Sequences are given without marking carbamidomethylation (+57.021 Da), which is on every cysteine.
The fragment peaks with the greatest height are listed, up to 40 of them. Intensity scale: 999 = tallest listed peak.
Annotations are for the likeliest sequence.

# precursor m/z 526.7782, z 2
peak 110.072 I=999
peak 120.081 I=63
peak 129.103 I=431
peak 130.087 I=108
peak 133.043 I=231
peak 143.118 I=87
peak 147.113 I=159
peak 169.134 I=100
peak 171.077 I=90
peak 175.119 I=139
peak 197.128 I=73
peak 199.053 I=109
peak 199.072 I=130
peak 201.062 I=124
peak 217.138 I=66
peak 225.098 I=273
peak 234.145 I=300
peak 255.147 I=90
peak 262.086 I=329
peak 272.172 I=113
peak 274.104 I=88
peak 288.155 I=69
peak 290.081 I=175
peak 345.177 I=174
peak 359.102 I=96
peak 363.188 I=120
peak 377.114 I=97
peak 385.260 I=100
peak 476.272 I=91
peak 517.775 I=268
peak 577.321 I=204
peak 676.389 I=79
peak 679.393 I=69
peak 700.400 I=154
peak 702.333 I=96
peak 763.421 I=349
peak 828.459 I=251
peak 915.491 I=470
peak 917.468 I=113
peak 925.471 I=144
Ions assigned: immonium H at 110.072, y(1) at 175.119, b(2) at 225.098, y(2)-NH3 at 255.147, y(2) at 272.172, y(3) at 385.260, p-H2O++ at 517.775, y(6) at 700.400, y(7) at 828.459, y(8) at 915.491
Call: HSQSVEIPR
Estimated confidence: firm, 99%
Modified residues: none | Formula: C44H73N15O15 | Precursor error: +0.8 ppm | Bonds covered: 6 of 8 | Source protein: Collagen IV NC1 domain-containing protein (GEV33_008998, A0A8J6HG47) | Location: 1256-1264 | Organism: Tenebrio molitor | Observed mass: 1051.542 Da

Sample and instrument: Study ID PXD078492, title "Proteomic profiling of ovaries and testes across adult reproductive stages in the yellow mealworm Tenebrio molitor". The sample is from Tenebrio molitor. The sample: material: ovary; time: 1 days post-eclosion. Digested with trypsin. The fragmentation method was HCD, and the measurements were made on Q Exactive HF.